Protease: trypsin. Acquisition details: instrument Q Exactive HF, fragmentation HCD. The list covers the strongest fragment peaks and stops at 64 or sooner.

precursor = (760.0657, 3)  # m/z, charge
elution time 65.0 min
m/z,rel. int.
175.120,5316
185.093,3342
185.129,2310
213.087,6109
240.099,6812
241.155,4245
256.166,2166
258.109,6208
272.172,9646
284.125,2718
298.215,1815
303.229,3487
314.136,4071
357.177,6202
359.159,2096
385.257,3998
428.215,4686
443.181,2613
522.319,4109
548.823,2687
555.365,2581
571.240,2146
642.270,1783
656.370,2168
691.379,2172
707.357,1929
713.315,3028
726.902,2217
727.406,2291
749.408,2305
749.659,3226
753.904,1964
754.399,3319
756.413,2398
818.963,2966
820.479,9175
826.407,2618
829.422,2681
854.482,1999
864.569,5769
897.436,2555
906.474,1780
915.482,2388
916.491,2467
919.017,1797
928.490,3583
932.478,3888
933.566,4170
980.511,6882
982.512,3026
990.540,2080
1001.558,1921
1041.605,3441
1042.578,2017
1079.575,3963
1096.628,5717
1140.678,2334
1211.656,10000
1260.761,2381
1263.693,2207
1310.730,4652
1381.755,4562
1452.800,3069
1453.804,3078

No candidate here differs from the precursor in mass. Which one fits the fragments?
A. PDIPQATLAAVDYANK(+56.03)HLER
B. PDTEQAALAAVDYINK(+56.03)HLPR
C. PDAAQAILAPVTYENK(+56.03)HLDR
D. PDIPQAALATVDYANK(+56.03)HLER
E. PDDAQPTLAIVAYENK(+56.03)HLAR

Selected: B, PDTEQAALAAVDYINK(+56.03)HLPR. Per candidate, the matched b and y ions number 3 for A, 24 for B, 3 for C, 3 for D and 2 for E.

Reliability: 90%
Explained peaks:
y1 175.120
a2 185.093
internal-AL 185.129
b2 213.087
internal-EQ-18 240.099
internal-AAL 256.166
internal-EQ 258.109
y2 272.172
b3 314.136
internal-AAVD 357.177
internal-TEQ 359.159
y3 385.257
b4 443.181
y4 522.319
y8^2 548.823
b5 571.240
b6 642.270
y11^2 691.379
b7 713.315
y12^2 726.902
y12^2 M+1 727.406
precursor-17^3 754.399
y14^2 818.963
y6 820.479
b8 826.407
y15^2 854.482
b9 897.436
y7 933.566
y8 1096.628
y9 1211.656
y10 1310.730
y11 1381.755
y12 1452.800
y12 M+1 1453.804